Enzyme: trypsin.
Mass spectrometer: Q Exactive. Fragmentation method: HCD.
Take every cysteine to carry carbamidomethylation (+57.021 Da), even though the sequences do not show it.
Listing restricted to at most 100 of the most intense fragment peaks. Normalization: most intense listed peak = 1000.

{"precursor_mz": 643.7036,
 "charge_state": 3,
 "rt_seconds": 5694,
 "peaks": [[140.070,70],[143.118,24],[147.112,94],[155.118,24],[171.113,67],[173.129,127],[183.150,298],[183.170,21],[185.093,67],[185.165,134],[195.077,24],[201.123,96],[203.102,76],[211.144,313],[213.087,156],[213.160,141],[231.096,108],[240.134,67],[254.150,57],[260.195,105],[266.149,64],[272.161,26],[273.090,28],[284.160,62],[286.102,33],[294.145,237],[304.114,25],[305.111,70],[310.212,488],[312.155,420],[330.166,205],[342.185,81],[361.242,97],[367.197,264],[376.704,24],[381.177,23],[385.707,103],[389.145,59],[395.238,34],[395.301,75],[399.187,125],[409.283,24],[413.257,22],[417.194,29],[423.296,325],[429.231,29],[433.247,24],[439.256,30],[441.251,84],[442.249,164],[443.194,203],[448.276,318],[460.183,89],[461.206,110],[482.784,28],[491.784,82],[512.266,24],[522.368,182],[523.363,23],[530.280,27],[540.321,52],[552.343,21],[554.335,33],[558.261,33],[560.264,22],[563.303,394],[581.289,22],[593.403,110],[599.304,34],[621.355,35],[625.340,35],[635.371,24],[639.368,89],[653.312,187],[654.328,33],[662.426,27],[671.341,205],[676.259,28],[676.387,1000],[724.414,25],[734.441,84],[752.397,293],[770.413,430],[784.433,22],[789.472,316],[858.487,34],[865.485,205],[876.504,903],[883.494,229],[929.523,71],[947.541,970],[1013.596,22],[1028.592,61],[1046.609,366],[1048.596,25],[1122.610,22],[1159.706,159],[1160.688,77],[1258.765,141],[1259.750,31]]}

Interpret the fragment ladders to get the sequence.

The precursor's neutral mass is 1928.089 Da, given m/z 643.7036 and charge 3+.

Reading the y ions from the C-terminus, with water plus a proton (19.018) as the start:
y1 147.112: +128.094 = K
y2 260.195: +113.083 = L/I
y3 361.242: +101.047 = T
y4 448.276: +87.034 = S
y5 563.303: +115.027 = D
y6 676.387: +113.084 = L/I
y7 789.472: +113.085 = L/I
y8 876.504: +87.032 = S
y9 947.541: +71.037 = A
y10 1046.609: +99.068 = V
y11 1159.706: +113.097 = L/I
y12 1258.765: +99.059 = V
Intact peptide (MH+) less the final y ion: 670.33 = a gap, not read here

b series, reading in from the N-terminus, initial value a proton (1.007):
b2 231.096: +230.089 = a gap, perhaps E + T
b3 330.166: +99.070 = V
b4 461.206: +131.040 = M
b5 558.261: +97.055 = P
b6 671.341: +113.080 = L/I
b7 770.413: +99.072 = V
b8 883.494: +113.081 = L/I

Reading, N- to C-terminus: <230.089>VMPLVLVASLLDSTLK (unresolved stretches are given as masses). L is written for L/I.

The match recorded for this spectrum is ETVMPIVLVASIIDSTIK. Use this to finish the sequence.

Gap 230.089 -> ET (230.090)
The peptide's calculated mass is 1928.090 Da.

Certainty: confident, 99%
Assigned peaks: {"143.12": "int(VA-CO)", "147.11": "y1", "171.11": "int(VA)", "173.13": "int(TV-CO)", "183.15": "int(PI-CO)", "185.17": "int(IV-CO)", "201.12": "int(TV)", "203.10": "a2", "211.14": "int(PI)", "213.09": "b2-H2O", "213.16": "int(IV)", "231.10": "b2", "254.15": "int(ASI-H2O)", "260.20": "y2", "272.16": "int(ASI)", "286.10": "int(DST-H2O)", "304.11": "int(DST)", "310.21": "int(PIV)", "312.16": "b3-H2O", "330.17": "b3", "342.19": "int(MPI)", "361.24": "y3", "395.24": "y7 2+", "417.19": "int(IDST)", "423.30": "int(PIVL)", "429.23": "int(SIID)", "441.25": "int(VMPI)", "443.19": "b4-H2O", "448.28": "y4", "461.21": "b4", "522.37": "int(PIVLV)", "558.26": "b5", "563.30": "y5", "593.40": "int(PIVLVA)", "671.34": "b6", "676.39": "y6", "752.40": "b7-H2O", "770.41": "b7", "789.47": "y7", "858.49": "y8-H2O", "865.49": "b8-H2O", "876.50": "y8", "883.49": "b8", "929.52": "y9-H2O", "947.54": "y9", "1028.59": "y10-H2O", "1046.61": "y10", "1122.61": "b11-H2O", "1159.71": "y11", "1258.77": "y12"}